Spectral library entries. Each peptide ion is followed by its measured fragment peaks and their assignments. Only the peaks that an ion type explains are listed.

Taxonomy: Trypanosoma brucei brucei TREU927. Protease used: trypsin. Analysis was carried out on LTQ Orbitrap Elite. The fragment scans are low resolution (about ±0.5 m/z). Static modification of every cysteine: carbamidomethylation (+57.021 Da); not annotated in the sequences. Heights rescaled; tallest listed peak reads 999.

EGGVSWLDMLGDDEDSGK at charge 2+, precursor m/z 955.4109
325.13 51 b4-H2O+
412.11 76 b5-H2O+
535.22 52 y5+
598.31 90 b6-H2O+
650.24 108 y6+
711.39 118 b7-H2O+
729.56 48 b7+
765.36 128 y7+
766.37 49 y7+ isotope
804.31 48 y8-H2O+
822.33 999 y8+
823.37 265 y8+ isotope
826.37 67 b8-H2O+
844.27 48 b8+
862.46 65 y16++
935.41 315 y9+
936.43 136 y9+ isotope
975.58 64 b9+
1066.54 292 y10+
1067.54 105 y10+ isotope
1070.48 148 b10-H2O+
1071.52 83 b10-H2O+ isotope
1088.60 153 b10+
1089.56 86 b10+ isotope
1145.64 46 b11+
1181.50 527 y11+
1182.49 270 y11+ isotope
1294.57 373 y12+
1295.55 199 y12+ isotope
1480.66 195 y13+
1481.73 82 y13+ isotope
1567.72 126 y14+
1568.73 118 y14+ isotope
Assignment confidence: 0.99